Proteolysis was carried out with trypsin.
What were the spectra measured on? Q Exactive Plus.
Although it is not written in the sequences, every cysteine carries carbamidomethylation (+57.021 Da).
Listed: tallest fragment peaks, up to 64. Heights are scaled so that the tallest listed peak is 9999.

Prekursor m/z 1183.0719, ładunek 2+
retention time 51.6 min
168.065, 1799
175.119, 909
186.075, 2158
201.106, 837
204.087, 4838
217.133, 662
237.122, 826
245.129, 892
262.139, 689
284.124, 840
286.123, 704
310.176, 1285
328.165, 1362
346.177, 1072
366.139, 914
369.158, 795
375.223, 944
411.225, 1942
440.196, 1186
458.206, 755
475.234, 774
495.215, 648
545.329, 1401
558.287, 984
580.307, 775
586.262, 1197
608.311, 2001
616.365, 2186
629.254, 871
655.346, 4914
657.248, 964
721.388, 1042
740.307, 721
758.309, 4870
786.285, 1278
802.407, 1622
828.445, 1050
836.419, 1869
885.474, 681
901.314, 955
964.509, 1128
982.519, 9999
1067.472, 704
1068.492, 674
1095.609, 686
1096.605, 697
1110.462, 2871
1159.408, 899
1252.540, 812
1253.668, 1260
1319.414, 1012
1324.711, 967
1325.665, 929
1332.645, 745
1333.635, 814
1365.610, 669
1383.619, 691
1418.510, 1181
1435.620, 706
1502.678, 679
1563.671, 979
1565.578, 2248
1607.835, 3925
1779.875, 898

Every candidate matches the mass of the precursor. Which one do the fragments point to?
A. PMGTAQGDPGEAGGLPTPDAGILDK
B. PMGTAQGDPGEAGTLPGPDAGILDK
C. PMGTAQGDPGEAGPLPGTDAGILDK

The answer is B, PMGTAQGDPGEAGTLPGPDAGILDK.

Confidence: 99%
Ions assigned:
mz,ion
201.106,a(2)
262.139,y(2)
284.124,internal PGE
286.123,b(3)
369.158,b(4)-H2O
375.223,y(3)
440.196,b(5)-H2O
458.206,b(5)
495.215,internal PGPDAG
545.329,y(5)
586.262,b(6)
616.365,y(6)
740.307,b(8)-H2O
758.309,b(8)
828.445,y(8)
885.474,y(9)
964.509,y(10)-H2O
982.519,y(10)
1095.609,y(11)
1096.605,y(11) M+1
1253.668,y(13)
1324.711,y(14)
1365.610,b(15)-H2O
1383.619,b(15)
1607.835,y(17)
1779.875,y(19)